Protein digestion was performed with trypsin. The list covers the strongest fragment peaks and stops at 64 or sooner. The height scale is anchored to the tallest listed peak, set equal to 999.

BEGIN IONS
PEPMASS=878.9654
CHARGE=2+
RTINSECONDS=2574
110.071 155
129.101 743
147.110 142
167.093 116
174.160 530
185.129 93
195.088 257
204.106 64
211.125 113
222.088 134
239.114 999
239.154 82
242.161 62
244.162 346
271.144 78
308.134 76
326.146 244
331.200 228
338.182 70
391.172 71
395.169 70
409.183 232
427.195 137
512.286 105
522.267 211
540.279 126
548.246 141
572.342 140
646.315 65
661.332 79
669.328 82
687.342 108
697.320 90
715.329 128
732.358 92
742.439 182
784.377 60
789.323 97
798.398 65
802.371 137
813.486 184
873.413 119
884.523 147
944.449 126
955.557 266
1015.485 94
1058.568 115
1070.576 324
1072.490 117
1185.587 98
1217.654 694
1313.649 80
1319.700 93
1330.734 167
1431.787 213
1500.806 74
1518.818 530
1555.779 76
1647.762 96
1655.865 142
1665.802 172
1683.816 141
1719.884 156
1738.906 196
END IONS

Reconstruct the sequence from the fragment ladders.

Precursor m/z = 878.9654, charge = 2+, neutral mass = 1755.916 Da.

Start at 19.018 (water plus a proton) and follow the y series from the C-terminus:
y1 147.110: +128.092 = K
y2 244.162: +97.052 = P
y3 331.200: +87.038 = S
y5 572.342: +241.142 = maybe L/I + Q; order not shown
y7 742.439: +170.097 = maybe A + V, or G + L/I; order not shown
y8 813.486: +71.047 = A
y9 884.523: +71.037 = A
y10 955.557: +71.034 = A
y11 1070.576: +115.019 = D
y12 1217.654: +147.078 = F
y13 1330.734: +113.080 = L/I
y14 1431.787: +101.053 = T
y15 1518.818: +87.031 = S
y16 1655.865: +137.047 = H
Interval from the last y ion to the full peptide (MH+): 101.06 = T

b ladder, read from the N-terminal end, beginning with a proton (1.007):
b2 239.114: +238.107 = maybe H + T; order not shown
b3 326.146: +87.032 = S
b4 427.195: +101.049 = T
b5 540.279: +113.084 = L/I
b6 687.342: +147.063 = F
b7 802.371: +115.029 = D
b8 873.413: +71.042 = A
b9 944.449: +71.036 = A
b10 1015.485: +71.036 = A
b11 1072.490: +57.005 = G
b12 1185.587: +113.097 = L/I
b13 1313.649: +128.062 = Q

The complement of y 331.200 lies 113.08 from b 1313.649: L/I

The assignment is THSTIFDAAAGIQLSPK, and calculation gives its mass as 1755.916 Da. The ladders do not distinguish L from I.

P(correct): 0.99
Assignments: 110.071 [immonium H]; 129.101 [y1-H2O]; 147.110 [y1]; 239.114 [b2]; 244.162 [y2]; 308.134 [b3-H2O]; 326.146 [b3]; 331.200 [y3]; 409.183 [b4-H2O]; 427.195 [b4]; 512.286 [a5]; 522.267 [b5-H2O]; 540.279 [b5]; 572.342 [y5]; 669.328 [b6-H2O]; 687.342 [b6]; 742.439 [y7]; 784.377 [b7-H2O]; 802.371 [b7]; 813.486 [y8]; 873.413 [b8]; 884.523 [y9]; 944.449 [b9]; 955.557 [y10]; 1015.485 [b10]; 1070.576 [y11]; 1072.490 [b11]; 1185.587 [b12]; 1217.654 [y12]; 1313.649 [b13]; 1330.734 [y13]; 1431.787 [y14]; 1500.806 [y15-H2O]; 1518.818 [y15]; 1655.865 [y16]